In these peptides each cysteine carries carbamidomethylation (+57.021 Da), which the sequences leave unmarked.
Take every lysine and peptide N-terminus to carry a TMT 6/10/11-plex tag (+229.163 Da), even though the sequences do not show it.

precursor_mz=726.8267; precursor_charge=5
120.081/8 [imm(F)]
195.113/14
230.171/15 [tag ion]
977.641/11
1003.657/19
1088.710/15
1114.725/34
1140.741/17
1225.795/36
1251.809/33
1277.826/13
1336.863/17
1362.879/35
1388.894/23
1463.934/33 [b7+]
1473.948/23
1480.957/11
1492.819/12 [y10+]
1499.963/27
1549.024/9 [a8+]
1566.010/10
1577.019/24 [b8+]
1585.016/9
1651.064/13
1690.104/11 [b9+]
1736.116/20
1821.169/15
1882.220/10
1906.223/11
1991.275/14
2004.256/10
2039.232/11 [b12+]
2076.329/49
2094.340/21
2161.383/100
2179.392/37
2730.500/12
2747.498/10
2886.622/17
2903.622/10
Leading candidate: KPKPNPNLLFSDVYQEMPAQLRK 60%

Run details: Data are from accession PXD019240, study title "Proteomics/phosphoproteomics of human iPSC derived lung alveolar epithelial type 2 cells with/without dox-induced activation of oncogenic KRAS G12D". Sample source (organism): Homo sapiens. Sample details: strain: iPSC line with NKX2-1 GFP and SFTPC tdTomato reporters; material: iPSC-derived alveolar epithelial type 2 cells; genotype: doxycycline-inducible KRAS G12D in AAVS1; extract: whole proteome; tmt mix: doxycycline vs vehicle. The peptides come from proteins digested with trypsin. Analysis was carried out on Q Exactive HF-X. Processing: isotope clusters collapsed and converted to charge 1; other peaks left as measured.